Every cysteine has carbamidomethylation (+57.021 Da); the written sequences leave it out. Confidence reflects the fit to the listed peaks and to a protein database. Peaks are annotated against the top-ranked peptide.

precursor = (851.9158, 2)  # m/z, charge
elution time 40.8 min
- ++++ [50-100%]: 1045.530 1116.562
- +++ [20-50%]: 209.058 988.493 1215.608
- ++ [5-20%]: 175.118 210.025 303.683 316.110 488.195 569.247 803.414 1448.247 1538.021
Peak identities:
mz,ion
175.118,y1 +R
803.414,y7
988.493,y9 +GQ
1045.530,y10 +G
1116.562,y11 +A
1215.608,y12 +V
488.195,b5
569.247,b6-H2O
316.110,ADE internal
Proposed peptide: ATADEVAGGQGSELIER
Confidence in the match: 90%
Also possible: n/a
Molecular formula: C69H115N21O29
Calculated monoisotopic mass: 1701.8170 Da
Mass error: +0.1 ppm
Explained intensity: 81%
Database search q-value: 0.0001
Protein match: ATPase (RAM_44675, A0A9R0P709)

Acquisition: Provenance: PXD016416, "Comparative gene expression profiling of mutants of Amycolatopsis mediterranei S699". The sample derives from Amycolatopsis mediterranei S699. The sample: material: cells. Digestion protease: trypsin. Source instrument: Q Exactive.